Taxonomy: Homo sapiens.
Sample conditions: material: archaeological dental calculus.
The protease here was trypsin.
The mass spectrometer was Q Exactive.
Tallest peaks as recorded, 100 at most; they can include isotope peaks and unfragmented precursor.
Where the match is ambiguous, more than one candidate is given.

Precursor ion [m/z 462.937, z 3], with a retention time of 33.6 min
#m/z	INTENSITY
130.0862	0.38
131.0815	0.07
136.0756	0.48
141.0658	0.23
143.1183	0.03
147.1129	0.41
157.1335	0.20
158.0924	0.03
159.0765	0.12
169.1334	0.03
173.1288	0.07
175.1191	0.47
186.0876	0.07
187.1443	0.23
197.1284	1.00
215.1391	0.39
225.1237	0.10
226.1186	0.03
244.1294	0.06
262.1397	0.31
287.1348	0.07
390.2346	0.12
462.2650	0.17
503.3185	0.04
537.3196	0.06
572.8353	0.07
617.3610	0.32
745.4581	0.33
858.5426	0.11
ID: ELANTIKNIKDK (very strong, 99%)
Chemical formula: C60H107N17O20
Bonds covered: 9 of 11
Order not fixed by the main ion series: E1-L2, N4-T5
Ion assignments:
ion	m/z
y1	147.1129
a2	215.1391
y1-NH3	130.0862
y6	745.4581
y5	617.3610
y2	262.1397
y3	390.2346
y7	858.5426
b2-H2O	225.1237
y10++	572.8353
internal-AN	186.0876
internal-ANT	287.1348
y9++	537.3196
y2-H2O	244.1294
y4	503.3185
internal-AN-CO	158.0924